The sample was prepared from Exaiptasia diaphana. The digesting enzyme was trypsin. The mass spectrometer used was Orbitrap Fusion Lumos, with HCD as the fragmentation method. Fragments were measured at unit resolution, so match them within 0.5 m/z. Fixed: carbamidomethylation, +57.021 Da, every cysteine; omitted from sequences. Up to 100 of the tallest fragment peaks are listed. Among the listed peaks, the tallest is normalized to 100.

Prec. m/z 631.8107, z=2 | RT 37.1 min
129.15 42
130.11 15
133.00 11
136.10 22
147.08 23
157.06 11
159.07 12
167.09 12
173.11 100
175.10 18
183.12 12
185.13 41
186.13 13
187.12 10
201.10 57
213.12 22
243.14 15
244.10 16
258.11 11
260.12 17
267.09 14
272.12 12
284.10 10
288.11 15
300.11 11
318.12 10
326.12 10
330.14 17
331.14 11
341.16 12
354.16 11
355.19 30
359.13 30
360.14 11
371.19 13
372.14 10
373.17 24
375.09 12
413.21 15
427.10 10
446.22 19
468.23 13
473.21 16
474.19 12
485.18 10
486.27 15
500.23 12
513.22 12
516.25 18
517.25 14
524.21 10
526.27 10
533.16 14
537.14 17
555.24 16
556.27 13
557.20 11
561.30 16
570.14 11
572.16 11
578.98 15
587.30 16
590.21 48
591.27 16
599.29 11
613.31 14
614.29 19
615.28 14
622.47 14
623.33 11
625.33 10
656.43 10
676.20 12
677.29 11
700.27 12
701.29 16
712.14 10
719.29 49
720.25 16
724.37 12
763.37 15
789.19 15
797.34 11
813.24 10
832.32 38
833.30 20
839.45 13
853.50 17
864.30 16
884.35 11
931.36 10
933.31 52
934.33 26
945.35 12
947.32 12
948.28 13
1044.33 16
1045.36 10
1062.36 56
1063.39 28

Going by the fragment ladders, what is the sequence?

The precursor sits at m/z 631.8107 with charge 2+, so the neutral mass is 1261.607 Da.

In the y series, reading runs from the C-terminus and begins at water plus a proton (19.018):
y1 147.08: +128.06 = K/Q
y3 359.13: +212.05 = perhaps D + P, or L/I + V (order unknown)
y4 446.22: +87.09 = S
y5 533.16: +86.94 = S
y6 590.21: +57.05 = G
y7 719.29: +129.08 = E
y8 832.32: +113.03 = L/I
y9 933.31: +100.99 = T
y10 1062.36: +129.05 = E
Delta (MH+ - last y): 200.25 = perhaps A + E, or L/I + S, or T + V (order unknown)

b series from the N-terminal end, starting value H+ (1.007):
b2 201.10: +200.09 = perhaps A + E, or L/I + S, or T + V (order unknown)
b3 330.14: +129.04 = E

Sequence with mass gaps: {200.09}ETLEGSS{212.05}(K/Q). Mass does not tell L from I, so L stands for either.

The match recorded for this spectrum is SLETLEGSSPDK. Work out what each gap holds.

The gap of 200.09 is SL, calculated 200.116.
The gap of 212.05 is PD, calculated 212.080.
Total: 1261.604 Da calculated, 1261.607 Da from the precursor.

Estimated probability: 0.99
Assignments: y1-18 129.15 | y1 147.08 | a2 173.11 | b2-18 183.12 | b2 201.10 | y2-18 244.10 | b3 330.14 | y3-18 341.16 | y3 359.13 | b4-18 413.21 | y4 446.22 | b5-18 526.27 | y5 533.16 | y6 590.21 | y6+i 591.27 | y7-18 701.29 | y7 719.29 | y7+i 720.25 | y8 832.32 | y8+i 833.30 | y9 933.31 | y9+i 934.33 | y10 1062.36 | y10+i 1063.39